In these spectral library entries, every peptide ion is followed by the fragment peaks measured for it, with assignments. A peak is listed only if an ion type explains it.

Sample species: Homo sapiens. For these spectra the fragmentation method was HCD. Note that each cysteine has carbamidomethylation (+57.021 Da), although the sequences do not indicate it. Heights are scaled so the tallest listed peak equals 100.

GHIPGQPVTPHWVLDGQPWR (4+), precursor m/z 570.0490
110.072	6	imm. H
159.092	9	imm. W
169.134	21	internal PV-CO
175.119	15	y1
186.087	6	internal GQ
195.088	45	b2
197.129	9	internal PV
229.629	15	y3^2
235.119	13	internal PH
283.140	11	internal PGQ
290.161	7	b3-H2O
295.656	10	b6^2
298.177	8	internal PVT
308.172	94	b3
318.156	3	internal TPH-H2O
324.146	9	internal HW
336.168	3	internal TPH
344.182	8	b7^2
361.198	8	y2
393.717	3	b8^2
405.226	4	b4
440.241	3	y3-H2O
441.225	4	y3-NH3
458.251	100	y3
462.246	23	b5
520.266	3	internal PHWV
532.288	8	internal PVTPH
562.310	9	a6
563.299	10	y14^3
590.305	52	b6
643.331	31	y5
647.328	23	y10^2
695.855	13	y11^2
703.870	5	b13^2
718.369	3	internal PVTPHW
737.871	4	y12-NH3^2
746.378	8	y12^2
748.380	4	internal PHWVLD
758.358	16	y6
835.433	6	y14-H2O^2
835.935	8	y14-H2O^2 isotope
844.439	28	y14^2
871.442	19	y7
970.514	16	y8
1156.591	10	y9
1390.707	3	y11
Assignment confidence: 99%

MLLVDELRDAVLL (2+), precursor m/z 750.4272
104.053	11	imm. M
132.102	7	y1
143.118	10	internal AV-CO
171.113	7	internal AV
185.165	11	internal LV-CO
213.160	10	internal LV
217.137	59	a2
227.175	10	y2-H2O
245.132	73	b2
245.185	30	y2
286.139	7	internal DAV
358.216	31	b3
543.288	12	b9^2
686.417	4	y6
799.506	11	y7
928.550	14	y8
970.529	7	b8
1043.571	42	y9
1085.565	8	b9
1124.620	10	y10-H2O
1128.603	4	a10
1142.638	48	y10
1156.603	42	b10
1227.678	30	a11
1255.688	100	b11
1368.745	8	b12
Assignment confidence: 99%

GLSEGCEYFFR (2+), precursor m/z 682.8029
102.055	8	imm. E
120.081	15	imm. F
133.043	7	imm. C(cam)
136.076	7	imm. Y
143.118	89	a2
171.113	38	b2
175.119	28	y1
189.087	25	internal SE-CO
199.071	9	internal SE-H2O
217.082	19	internal SE
218.059	5	internal GC
240.134	17	b3-H2O
256.093	8	internal SEG-H2O
258.145	16	b3
274.102	4	internal SEG
290.080	3	internal CE
305.162	7	y2-NH3
322.188	16	y2
329.091	5	internal EGC-H2O
347.103	7	internal EGC
369.177	3	b4-H2O
452.230	4	y3-NH3
453.142	5	internal CEY
469.256	26	y3
632.320	35	y4
743.355	3	y5-H2O
761.362	27	y5
921.395	21	y6
978.413	100	y7
1089.443	9	y8-H2O
1107.456	30	y8
1176.479	5	y9-H2O
1194.488	52	y9
Assignment confidence: 99%

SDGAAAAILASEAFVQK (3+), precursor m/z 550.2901
101.072	19	imm. Q
102.056	19	imm. E
120.081	100	imm. F
129.103	76	y1-H2O
130.086	28	y1-NH3
147.113	55	y1
175.071	28	a2
200.103	21	internal GAA
203.066	32	b2
214.119	19	internal AAA
257.161	30	y2-H2O
258.145	57	y2-NH3
260.088	28	b3
271.140	17	internal GAAA
275.171	41	y2
288.120	30	internal ASE
374.240	42	y3
455.190	27	b6-H2O
473.199	27	b6
521.308	22	y4
526.224	33	b7-H2O
544.238	65	b7
592.347	40	y5
657.322	38	b8
721.386	19	y6
808.422	52	y7
879.456	58	y8
Assignment confidence: 99%